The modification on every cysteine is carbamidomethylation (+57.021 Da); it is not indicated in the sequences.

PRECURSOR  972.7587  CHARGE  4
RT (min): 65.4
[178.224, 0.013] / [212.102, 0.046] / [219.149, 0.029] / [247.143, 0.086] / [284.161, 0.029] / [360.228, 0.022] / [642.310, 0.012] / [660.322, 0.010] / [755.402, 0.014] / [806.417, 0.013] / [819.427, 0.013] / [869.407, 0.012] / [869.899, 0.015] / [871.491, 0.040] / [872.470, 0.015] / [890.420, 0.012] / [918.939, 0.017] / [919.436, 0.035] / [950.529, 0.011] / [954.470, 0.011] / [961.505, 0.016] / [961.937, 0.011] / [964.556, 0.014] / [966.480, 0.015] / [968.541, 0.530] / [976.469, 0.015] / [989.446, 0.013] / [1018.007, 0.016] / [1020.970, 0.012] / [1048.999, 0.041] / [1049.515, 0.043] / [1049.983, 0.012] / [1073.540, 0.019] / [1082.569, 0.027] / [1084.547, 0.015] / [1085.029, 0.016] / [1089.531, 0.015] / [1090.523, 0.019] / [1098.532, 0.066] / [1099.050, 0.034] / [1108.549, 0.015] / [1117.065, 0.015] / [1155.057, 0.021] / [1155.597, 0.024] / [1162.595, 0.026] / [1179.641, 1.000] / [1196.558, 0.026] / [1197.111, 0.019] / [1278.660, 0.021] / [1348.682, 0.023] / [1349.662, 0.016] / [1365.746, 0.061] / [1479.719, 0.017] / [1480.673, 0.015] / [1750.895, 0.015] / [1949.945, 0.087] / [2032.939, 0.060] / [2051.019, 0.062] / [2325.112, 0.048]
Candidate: FVLPEGYEADKVTSTLSSDGVLTISVPNPPGVQETLK [0.90]
Molecular formula: C174H279N41O59 | Precursor error: -0.9 ppm | Cleavages seen: 13 of 36 | Taxon: Drosophila melanogaster
Assignments:
* 1179.64 = y(11)
* 968.54 = y(9)
* 247.14 = b(2)
* 1098.53 = b(21)^2+
* 1365.75 = y(13)
* 212.10 = internal PN
* 1049.00 = b(20)^2+
* 871.49 = y(8)
* 219.15 = a(2)
* 284.16 = internal SVP
* 1082.57 = y(10)
* 1162.60 = y(11)-NH3
* 1348.68 = b(12)
* 360.23 = b(3)
* 1197.11 = b(23)-NH3^2+
* 961.51 = y(28)^3+
* 1089.53 = b(21)-H2O^2+
* 1750.90 = b(16)
* 806.42 = b(7)
* 950.53 = y(9)-H2O
* 954.47 = b(18)-NH3^2+

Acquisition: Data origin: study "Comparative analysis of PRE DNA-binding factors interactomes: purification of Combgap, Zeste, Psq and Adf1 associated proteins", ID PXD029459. Sample origin: Drosophila melanogaster. Sample details: strain: S2 cells; material: nuclear extract; extract: immunoprecipitation eluate. Enzyme: trypsin. Instrument: Orbitrap Fusion Lumos.